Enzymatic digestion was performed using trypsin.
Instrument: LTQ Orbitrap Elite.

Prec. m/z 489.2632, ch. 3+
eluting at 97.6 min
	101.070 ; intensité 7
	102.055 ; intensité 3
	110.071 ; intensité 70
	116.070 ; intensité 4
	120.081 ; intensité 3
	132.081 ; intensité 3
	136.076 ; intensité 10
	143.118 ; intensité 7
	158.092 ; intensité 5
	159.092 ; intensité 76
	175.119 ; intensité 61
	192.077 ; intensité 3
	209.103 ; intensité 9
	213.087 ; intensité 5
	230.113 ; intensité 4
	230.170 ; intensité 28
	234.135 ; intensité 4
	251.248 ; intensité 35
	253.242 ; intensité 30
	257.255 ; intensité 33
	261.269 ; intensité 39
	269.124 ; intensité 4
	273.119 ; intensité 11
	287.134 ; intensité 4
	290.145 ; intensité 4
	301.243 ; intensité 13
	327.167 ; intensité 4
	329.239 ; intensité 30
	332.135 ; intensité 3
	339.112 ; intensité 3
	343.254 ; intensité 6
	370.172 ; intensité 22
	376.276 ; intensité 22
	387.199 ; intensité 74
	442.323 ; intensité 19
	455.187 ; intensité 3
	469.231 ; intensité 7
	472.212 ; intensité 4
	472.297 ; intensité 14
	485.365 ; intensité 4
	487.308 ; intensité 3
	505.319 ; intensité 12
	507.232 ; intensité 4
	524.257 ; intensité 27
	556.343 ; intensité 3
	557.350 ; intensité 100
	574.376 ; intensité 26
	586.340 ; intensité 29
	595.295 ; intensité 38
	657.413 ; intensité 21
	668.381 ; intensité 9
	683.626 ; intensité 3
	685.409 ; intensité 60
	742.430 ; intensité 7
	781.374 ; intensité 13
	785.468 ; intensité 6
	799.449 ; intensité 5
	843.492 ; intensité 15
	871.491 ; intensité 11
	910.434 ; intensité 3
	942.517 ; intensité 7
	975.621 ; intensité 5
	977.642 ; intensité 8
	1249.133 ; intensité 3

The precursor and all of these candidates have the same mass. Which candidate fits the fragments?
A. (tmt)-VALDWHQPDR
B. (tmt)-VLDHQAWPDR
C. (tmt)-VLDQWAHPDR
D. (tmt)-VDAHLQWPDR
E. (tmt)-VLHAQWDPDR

The peptide is (tmt)-VLDQWAHPDR (C). Totals of matched b and y ions: 4 for A, 6 for B, 12 for C, 4 for D and 5 for E.

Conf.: 0.99
Ion assignments: 101.070 [immonium Q]; 110.071 [immonium H]; 158.092 [y1-NH3]; 159.092 [immonium W]; 175.119 [y1]; 209.103 [int. AH]; 213.087 [int. PD]; 230.170 [cleaved tag]; 273.119 [y2-NH3]; 290.145 [y2]; 301.243 [a1]; 329.239 [b1]; 370.172 [y3-NH3]; 387.199 [y3]; 442.323 [b2]; 507.232 [y4-NH3]; 524.257 [y4]; 557.350 [b3]; 595.295 [y5]; 657.413 [a4]; 668.381 [b4-NH3]; 685.409 [b4]; 781.374 [y6]; 843.492 [a5]; 871.491 [b5]; 942.517 [b6]